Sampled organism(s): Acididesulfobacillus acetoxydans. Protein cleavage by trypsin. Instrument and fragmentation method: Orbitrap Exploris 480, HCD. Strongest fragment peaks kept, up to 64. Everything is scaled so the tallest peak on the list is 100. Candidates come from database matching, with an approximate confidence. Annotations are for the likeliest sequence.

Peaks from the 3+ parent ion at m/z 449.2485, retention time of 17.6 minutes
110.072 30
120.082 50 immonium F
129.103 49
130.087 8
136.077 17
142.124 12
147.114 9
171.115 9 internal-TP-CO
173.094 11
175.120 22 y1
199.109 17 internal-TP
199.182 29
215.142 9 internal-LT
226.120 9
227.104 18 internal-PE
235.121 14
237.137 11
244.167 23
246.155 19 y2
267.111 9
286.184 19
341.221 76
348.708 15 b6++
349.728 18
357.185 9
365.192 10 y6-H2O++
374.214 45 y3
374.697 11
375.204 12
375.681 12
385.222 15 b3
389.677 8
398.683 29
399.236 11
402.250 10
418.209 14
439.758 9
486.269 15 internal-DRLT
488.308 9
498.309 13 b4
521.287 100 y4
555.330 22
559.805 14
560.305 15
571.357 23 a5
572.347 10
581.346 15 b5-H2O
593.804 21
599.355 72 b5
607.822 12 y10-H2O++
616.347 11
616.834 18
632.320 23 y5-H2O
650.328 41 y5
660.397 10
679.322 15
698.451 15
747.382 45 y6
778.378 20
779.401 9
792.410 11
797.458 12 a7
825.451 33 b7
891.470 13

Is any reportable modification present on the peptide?
No modifications to list.

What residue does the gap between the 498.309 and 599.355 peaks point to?
Gap 101.046: threonine (T), residue mass 101.048.

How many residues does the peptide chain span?
Peptide length = 11 residues.

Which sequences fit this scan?
LDRLTPEFQAR [99%]

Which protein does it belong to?
Cof protein (DEACI_0321, A0A8S0WKY3), residues 160 to 170.

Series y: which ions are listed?
y1, y2, y3, y4, y5 and y6.

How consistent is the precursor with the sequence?
Since the calculated m/z is 449.2456, the error works out to +6.4 ppm.